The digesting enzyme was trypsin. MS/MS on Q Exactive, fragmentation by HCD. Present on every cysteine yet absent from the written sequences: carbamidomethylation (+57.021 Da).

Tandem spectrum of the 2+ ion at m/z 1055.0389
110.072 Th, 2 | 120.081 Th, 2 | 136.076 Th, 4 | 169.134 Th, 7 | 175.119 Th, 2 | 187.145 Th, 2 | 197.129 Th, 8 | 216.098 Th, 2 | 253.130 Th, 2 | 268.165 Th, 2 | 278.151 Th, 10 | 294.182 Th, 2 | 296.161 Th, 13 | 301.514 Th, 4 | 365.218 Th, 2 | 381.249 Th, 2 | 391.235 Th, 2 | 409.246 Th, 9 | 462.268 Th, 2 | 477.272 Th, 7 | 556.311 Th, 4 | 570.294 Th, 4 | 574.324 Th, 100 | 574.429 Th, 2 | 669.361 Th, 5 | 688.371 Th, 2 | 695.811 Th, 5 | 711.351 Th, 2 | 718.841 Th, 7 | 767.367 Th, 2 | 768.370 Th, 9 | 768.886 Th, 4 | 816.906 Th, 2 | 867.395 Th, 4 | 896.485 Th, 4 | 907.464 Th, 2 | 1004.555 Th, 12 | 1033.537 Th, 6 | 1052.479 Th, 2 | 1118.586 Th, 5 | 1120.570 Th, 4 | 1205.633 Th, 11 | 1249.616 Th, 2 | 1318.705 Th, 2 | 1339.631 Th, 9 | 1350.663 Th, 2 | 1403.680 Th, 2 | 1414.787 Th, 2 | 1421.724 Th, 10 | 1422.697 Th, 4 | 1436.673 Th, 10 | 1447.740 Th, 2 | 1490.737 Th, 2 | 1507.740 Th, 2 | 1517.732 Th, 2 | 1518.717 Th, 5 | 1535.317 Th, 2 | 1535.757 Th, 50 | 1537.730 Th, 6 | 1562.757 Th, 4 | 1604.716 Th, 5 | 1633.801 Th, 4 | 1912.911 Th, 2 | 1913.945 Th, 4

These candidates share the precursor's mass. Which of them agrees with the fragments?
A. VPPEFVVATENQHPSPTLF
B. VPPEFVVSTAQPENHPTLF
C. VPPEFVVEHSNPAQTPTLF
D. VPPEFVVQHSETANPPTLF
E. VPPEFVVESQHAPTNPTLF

Best fit: D

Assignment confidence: very strong, 99%
Peak identities:
* 477.27 = y4
* 574.32 = y5
* 688.37 = y6
* 1912.91 = y17
* 197.13 = b2
* 294.18 = b3
* 570.29 = b5
* 669.36 = b6
* 896.49 = b8
* 1033.54 = b9
* 1120.57 = b10
* 1249.62 = b11
* 1350.66 = b12
* 1421.72 = b13
* 711.35 = b13^2
* 1535.76 = b14
* 768.37 = b14^2
* 816.91 = b15^2
* 556.31 = y5-H2O
* 1422.70 = y13-H2O
* 1403.68 = b13-H2O
* 1517.73 = b14-H2O
* 1518.72 = b14-NH3
* 169.13 = a2
* 278.15 = int. PPT-H2O
* 296.16 = int. PPT
* 409.25 = int. PPTL
* 110.07 = imm. H
* 120.08 = imm. F